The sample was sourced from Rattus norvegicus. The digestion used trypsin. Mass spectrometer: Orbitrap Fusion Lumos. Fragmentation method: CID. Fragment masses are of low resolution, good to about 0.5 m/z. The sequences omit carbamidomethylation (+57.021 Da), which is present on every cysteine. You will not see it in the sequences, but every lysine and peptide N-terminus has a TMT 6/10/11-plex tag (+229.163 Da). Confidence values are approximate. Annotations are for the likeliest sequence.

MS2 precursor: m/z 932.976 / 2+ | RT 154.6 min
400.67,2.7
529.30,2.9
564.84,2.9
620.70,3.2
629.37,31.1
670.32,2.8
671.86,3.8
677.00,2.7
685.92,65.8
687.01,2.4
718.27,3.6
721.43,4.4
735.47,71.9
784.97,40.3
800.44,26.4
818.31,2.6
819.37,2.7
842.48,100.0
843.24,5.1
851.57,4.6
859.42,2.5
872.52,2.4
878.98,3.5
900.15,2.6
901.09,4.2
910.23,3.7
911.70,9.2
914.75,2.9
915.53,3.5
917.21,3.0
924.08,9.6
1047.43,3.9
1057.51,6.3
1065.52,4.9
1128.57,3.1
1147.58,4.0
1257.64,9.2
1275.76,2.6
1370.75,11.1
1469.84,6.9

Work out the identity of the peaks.
1065.52 -> y_9; 800.44 -> b_5; 1057.51 -> b_7; 529.30 -> b_7²⁺; 1128.57 -> b_8; 564.84 -> b_8²⁺; 1257.64 -> b_9; 629.37 -> b_9²⁺; 1370.75 -> b_10; 685.92 -> b_10²⁺; 1469.84 -> b_11; 735.47 -> b_11²⁺; 784.97 -> b_12²⁺; 842.48 -> b_13²⁺; 1047.43 -> y_9-H2O; 924.08 -> parent-H2O²⁺

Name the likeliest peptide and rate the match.
1) LRGEDQEAELVVDY (prob. 0.99)

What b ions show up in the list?
b5, b7, b8, b9, b10, b11, b12 and b13.

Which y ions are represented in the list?
y9.

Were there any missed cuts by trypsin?
1, on the C-terminal side of R2.

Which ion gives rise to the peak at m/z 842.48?
For m/z 842.48, the assignment is b_13²⁺: the first 13 residues (LRGEDQEAELVVD), charge 2+.